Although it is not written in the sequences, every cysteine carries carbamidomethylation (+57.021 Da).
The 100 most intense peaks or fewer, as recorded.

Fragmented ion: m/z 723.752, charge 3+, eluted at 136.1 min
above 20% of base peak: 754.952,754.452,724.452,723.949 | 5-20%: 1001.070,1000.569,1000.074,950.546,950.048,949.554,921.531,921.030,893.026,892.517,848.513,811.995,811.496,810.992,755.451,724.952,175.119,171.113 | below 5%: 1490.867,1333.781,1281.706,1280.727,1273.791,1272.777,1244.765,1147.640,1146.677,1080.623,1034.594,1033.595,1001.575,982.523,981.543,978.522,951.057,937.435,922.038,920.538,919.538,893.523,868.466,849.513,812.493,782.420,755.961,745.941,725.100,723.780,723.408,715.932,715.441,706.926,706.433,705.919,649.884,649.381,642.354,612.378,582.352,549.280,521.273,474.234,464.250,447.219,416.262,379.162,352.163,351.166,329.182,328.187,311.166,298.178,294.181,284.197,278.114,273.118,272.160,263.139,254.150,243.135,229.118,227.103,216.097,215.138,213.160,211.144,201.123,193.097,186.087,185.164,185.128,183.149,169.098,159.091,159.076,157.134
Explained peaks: 175.119 (y1 +R); 416.262 (y3 +IQ); 642.354 (y5 +PE); 649.381 (y11++); 705.919 (y12++ +L); 754.452 (y13++ +P); 810.992 (y14++ +L); 892.517 (y15++ +Y); 921.030 (y16++ +G); 949.554 (y17++ +G); 1000.074 (y18++ +T); 171.113 (b2 +GI); 272.160 (b3 +T); 329.182 (b4 +G); 868.466 (y7-NH3); 981.543 (y8-NH3); 1080.623 (y9-NH3); 1280.727 (y11-NH3); 1490.867 (y13-NH3); 745.941 (y13-NH3++); 254.150 (b3-H2O); 311.166 (b4-H2O); 159.076 (internal TG); 183.149 (internal LP-CO); 185.164 (internal LV-CO); 201.123 (internal LS); 211.144 (internal LP); 213.160 (internal LV); 215.138 (internal IT); 216.097 (internal TGG); 227.103 (internal PE); 243.135 (internal EI); 278.114 (internal GGY); 298.178 (internal PLS); 379.162 (internal TGGY); 649.884 (y11++ M+1); 754.952 (y13++ M+1); 755.451 (y13++ M+2); 811.496 (y14++ M+1); 811.995 (y14++ M+2); 812.493 (y14++ M+3); 893.026 (y15++ M+1); 893.523 (y15++ M+2); 921.531 (y16++ M+1); 922.038 (y16++ M+2); 950.048 (y17++ M+1); 950.546 (y17++ M+2); 1000.569 (y18++ M+1); 1001.070 (y18++ M+2); 1001.575 (y18++ M+3)
Proposed peptides:
1. GITGGYLPLSLVLSRPEIQR: very strong
Modified residues: none
Calculated monoisotopic mass: 2168.2317 Da
Matched intensity: 50%
Cleavages seen: 11 of 19
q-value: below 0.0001
Neutral mass: 2168.234 Da
Order taken from the database: G1-I2, S10-R15, P16-E17, I18-Q19

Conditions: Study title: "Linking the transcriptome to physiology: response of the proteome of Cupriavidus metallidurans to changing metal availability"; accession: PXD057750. Organism(s): Cupriavidus metallidurans CH34. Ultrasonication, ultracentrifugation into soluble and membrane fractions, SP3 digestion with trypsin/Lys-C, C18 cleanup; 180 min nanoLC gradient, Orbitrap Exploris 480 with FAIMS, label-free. Sample conditions: medium: Tris-buffered mineral salt medium with sodium gluconate. The digestion used trypsin. These are HCD spectra acquired on Orbitrap Exploris 480.